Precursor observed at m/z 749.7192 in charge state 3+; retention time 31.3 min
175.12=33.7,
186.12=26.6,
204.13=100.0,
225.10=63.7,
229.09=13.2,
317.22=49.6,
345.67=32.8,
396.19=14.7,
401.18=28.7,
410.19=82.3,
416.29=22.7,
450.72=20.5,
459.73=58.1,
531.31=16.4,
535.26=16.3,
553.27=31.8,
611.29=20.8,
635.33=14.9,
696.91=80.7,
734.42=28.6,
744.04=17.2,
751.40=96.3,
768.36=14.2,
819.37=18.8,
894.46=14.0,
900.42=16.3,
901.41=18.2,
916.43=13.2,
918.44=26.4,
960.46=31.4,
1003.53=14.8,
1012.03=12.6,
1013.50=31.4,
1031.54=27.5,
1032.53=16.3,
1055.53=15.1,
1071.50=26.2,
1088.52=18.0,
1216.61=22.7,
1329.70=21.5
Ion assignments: 204.13 y2; 317.22 y3; 416.29 y4; 531.31 y5; 960.46 y9; 1088.52 y10; 1216.61 y11; 1329.70 y12; 1012.03 y19(2+); 1055.53 y20(2+); 225.10 b2; 553.27 b6; 345.67 b7(2+); 819.37 b8; 410.19 b8(2+); 918.44 b9; 459.73 b9(2+); 1031.54 b10; 916.43 b17(2+); 186.12 y2-H2O; 1071.50 y10-NH3; 1003.53 y19-NH3(2+); 535.26 b6-H2O; 401.18 b8-H2O(2+); 450.72 b9-H2O(2+); 635.33 b12-H2O(2+); 744.04 precursor-NH3(3+)
Sequence: HSGASLHEVIKQGQEN(deam)DVIGK
How sure: strong
Lower-ranked matches: HSGASLHEVIKQGQ(deam)ENDVIGK (very weak)
PTMs: deamidation on N16
Matched intensity: 68%
Source protein: Integration host factor (OGH68_06040, A0ABY6I266)
Taxon: Streptomyces peucetius

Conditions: Taxonomy: Streptomyces peucetius subsp. caesius. The enzyme used for digestion was trypsin. Instrument: Q Exactive HF (fragmentation by HCD).